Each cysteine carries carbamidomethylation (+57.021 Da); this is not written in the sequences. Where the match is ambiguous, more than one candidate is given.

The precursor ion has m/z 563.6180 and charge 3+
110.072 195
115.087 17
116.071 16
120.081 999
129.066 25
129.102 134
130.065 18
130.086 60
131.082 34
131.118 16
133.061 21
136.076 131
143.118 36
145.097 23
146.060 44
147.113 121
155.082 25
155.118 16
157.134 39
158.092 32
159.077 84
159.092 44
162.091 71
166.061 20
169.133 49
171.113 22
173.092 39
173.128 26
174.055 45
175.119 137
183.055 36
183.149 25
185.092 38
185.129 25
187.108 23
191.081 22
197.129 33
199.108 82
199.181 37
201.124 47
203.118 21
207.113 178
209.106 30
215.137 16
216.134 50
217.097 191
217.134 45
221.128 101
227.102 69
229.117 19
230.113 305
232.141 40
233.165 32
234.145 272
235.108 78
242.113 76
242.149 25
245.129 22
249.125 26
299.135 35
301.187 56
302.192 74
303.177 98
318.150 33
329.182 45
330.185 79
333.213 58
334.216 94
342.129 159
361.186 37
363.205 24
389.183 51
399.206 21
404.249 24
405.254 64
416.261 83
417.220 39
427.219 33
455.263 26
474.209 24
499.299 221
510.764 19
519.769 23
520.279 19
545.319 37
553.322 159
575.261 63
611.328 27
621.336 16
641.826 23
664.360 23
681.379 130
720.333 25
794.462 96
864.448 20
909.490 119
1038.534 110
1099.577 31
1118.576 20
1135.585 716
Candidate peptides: {"FSATFPEDIQHLAGR": "99%"}
Modified residues: none
Molecular formula: C76H113N21O23
Calculated monoisotopic mass: 1687.8318 Da
Precursor error: +0.2 ppm
Precursor neutral mass: 1687.832 Da
Peptide ends: one end was not made by the enzyme
Annotated peaks:
* 110.072 = immonium H
* 120.081 = immonium F
* 129.066 = internal-AG
* 131.082 = internal-SA-CO
* 145.097 = internal-AT-CO
* 155.082 = internal-AT-H2O
* 157.134 = internal-LA-CO
* 158.092 = y1-NH3+
* 159.077 = internal-SA
* 173.092 = internal-AT
* 175.119 = y1+
* 185.129 = internal-LA
* 199.108 = internal-PE-CO
* 201.124 = internal-DI-CO
* 207.113 = a2+
* 217.097 = b2-H2O+
* 217.134 = internal-FP-CO
* 221.128 = internal-TF-CO
* 227.102 = internal-PE
* 229.117 = internal-DI
* 232.141 = y2+
* 235.108 = b2+
* 242.149 = internal-IQ
* 245.129 = internal-FP
* 249.125 = internal-TF
* 303.177 = y3+
* 342.129 = internal-PED
* 389.183 = b4-H2O+
* 416.261 = y4+
* 510.764 = y9-H2O++
* 519.769 = y9++
* 553.322 = y5+
* 641.826 = y11++
* 681.379 = y6+
* 720.333 = internal-PEDIQH
* 794.462 = y7+
* 909.490 = y8+
* 1038.534 = y9+
* 1135.585 = y10+

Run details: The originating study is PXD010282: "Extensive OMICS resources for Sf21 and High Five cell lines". The study's record names Spodoptera frugiperda and Trichoplusia ni. Recorded for this sample: strain: Sf21; material: cells; extract: tryptic peptides, high pH reversed-phase prefractionated; method: MaxQuant Andromeda peak list, HCD FTMS. Proteins were cut into peptides with trypsin. Note that fragments of known charge are reported as if singly charged.